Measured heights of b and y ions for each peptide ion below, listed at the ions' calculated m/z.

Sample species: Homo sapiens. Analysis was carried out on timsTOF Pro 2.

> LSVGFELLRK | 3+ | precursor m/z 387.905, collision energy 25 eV
481.295 62 y8++
524.811 79 y9++
529.382 100 y4
658.425 52 y5
805.493 40 y6
862.515 29 y7

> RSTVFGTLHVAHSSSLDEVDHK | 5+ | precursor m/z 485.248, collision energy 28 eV
284.172 51 y2
345.188 55 b3
444.257 100 b4
498.267 71 y4
500.272 72 b9++
653.854 94 b12++
742.337 77 y6
749.394 32 b7
862.478 50 b8
942.453 36 y8
1098.605 26 b10

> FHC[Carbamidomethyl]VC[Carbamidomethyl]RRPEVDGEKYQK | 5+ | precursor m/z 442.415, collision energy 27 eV
275.171 100 y2
285.135 78 b2
438.235 47 y3
445.165 9 b3
508.737 83 b7++
548.269 92 y9++
566.330 94 y4
728.832 71 b11++
757.343 44 b12++
867.421 63 y7

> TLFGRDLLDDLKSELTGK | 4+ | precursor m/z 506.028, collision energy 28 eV
305.182 55 y3
418.266 48 y4
438.263 100 y8++
458.766 61 b8++
495.777 59 y9++
553.290 49 y10++
609.832 93 y11++
634.341 48 y6
762.436 69 y7
990.547 64 y9
1259.663 49 b11

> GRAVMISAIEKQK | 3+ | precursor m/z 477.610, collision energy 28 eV
275.171 23 y2
285.167 12 b3
323.200 43 y5++
358.200 25 b7++
384.235 50 b4
402.235 28 y7++
403.266 15 y3
515.276 100 b5
524.297 29 y9++
532.309 33 y4
609.350 18 y11++
628.360 27 b6
645.393 47 y5
687.400 32 y12++
715.392 26 b7
716.430 21 y6
786.429 57 b8
803.462 27 y7
899.513 12 b9
916.546 17 y8
1028.556 26 b10